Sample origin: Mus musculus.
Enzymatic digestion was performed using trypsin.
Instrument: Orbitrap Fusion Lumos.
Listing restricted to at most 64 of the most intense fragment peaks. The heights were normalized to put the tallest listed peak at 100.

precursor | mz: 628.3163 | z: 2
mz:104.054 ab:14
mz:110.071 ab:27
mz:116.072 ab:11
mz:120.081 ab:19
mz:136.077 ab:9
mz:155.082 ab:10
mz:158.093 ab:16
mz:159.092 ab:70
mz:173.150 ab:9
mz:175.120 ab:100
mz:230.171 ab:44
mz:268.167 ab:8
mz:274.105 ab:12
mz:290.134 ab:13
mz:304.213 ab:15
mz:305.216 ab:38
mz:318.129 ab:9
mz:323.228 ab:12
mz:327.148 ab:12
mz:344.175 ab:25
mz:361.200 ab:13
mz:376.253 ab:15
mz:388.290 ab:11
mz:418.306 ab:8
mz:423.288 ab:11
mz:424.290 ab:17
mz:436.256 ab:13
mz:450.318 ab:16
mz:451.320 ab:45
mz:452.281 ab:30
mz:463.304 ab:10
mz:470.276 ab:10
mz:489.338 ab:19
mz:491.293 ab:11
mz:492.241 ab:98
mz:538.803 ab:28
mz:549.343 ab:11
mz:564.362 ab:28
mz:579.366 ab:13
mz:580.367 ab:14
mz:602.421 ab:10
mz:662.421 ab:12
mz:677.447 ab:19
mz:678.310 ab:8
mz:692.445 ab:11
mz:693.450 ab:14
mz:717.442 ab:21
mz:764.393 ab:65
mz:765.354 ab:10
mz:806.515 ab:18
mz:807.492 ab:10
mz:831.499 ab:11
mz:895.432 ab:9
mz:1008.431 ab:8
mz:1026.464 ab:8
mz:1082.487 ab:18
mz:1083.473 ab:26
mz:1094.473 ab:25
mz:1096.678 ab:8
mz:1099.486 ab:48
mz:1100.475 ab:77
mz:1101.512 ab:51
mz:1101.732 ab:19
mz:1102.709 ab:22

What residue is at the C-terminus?
Residue: arginine (R).

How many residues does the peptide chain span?
Number of residues: 7.

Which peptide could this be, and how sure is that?
- [TMTpro]-WSADMWR 0.98

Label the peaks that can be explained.
- y1+, 175.12
- y3+, 492.24
- imm. W, 159.09
- b4+, 764.39
- intact tag, 305.22
- y2-NH3+, 344.18
- y1-NH3+, 158.09
- imm. M, 104.05
- y2+, 361.20
- internal SAD, 274.11
- b1+, 491.29
- a1+, 463.30
- b5+, 895.43
- y5+, 678.31